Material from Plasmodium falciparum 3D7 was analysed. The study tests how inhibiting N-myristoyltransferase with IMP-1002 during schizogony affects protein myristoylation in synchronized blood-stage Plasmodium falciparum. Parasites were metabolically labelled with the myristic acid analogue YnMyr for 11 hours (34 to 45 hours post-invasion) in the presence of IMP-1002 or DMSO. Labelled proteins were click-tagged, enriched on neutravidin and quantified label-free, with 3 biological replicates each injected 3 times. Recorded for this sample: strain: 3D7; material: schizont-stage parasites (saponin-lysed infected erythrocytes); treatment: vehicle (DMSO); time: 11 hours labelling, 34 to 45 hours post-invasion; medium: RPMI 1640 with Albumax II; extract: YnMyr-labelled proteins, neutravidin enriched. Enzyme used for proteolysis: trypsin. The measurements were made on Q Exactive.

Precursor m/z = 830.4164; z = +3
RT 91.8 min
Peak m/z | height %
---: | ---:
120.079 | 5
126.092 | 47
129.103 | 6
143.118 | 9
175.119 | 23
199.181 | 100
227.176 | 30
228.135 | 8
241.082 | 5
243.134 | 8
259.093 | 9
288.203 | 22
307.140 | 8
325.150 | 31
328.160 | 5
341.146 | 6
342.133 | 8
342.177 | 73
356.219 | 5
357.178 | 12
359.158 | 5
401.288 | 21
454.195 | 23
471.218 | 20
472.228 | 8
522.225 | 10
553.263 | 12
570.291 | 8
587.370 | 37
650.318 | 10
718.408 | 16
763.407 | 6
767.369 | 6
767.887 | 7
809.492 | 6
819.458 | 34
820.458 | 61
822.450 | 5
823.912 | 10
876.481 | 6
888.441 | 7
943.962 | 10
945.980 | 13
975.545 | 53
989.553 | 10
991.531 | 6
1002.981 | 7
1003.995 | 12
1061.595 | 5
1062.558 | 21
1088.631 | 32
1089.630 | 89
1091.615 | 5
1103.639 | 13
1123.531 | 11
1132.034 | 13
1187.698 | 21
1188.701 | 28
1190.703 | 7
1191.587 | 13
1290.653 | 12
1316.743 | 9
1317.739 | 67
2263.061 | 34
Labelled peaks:
y4	522.225
y5	650.318
y6	763.407
y7	876.481
y8	991.531
y9	1062.558
y10	1191.587
y11	1290.653
y13^2+	767.369
y14^2+	823.912
y15^2+	888.441
y17^2+	1002.981
y19	2263.061
y19^2+	1132.034
b2	227.176
b3	356.219
y1-H2O	129.103
y16-NH3^2+	943.962
y19-NH3^2+	1123.531
a2	199.181
internal ETQ-H2O	341.146
internal ELN	357.178
internal ETQ	359.158
Top hit: LIEETQELNEVEADLIKDMEK
P(correct): 99%
Modified residues: none; Elemental formula: C106H177N25O41S; Calculated monoisotopic mass: 2488.2255 Da; Bonds covered: 14 of 20; Protein match: Circumsporozoite protein (PF3D7_0220000, O96275); Measured neutral mass: 2488.227 Da